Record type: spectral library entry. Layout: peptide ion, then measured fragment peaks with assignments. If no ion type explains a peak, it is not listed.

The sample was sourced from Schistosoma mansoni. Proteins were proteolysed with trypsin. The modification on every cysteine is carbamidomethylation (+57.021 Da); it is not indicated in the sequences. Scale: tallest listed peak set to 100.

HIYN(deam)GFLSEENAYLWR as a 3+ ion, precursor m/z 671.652
173.128 24 internal-LS-CO
175.119 82 y(1)
199.071 13 internal-SE-H2O
201.123 33 internal-LS
217.080 21 internal-SE
223.155 65 a(2)
233.164 32 internal-FL-CO
235.107 100 internal-AY
251.150 55 b(2)
261.159 19 internal-FL
344.169 16 y(2)-NH3
361.197 32 y(2)
396.202 31 b(3)-H2O
414.212 13 b(3)
474.282 43 y(3)
586.262 40 b(5)
637.348 59 y(4)
705.334 34 a(6)
708.385 45 y(5)
733.330 97 b(6)
818.416 17 a(7)
822.427 63 y(6)
846.413 23 b(7)
951.468 49 y(7)
1080.508 23 y(8)
1167.539 43 y(9)
Confidence in the match: 95%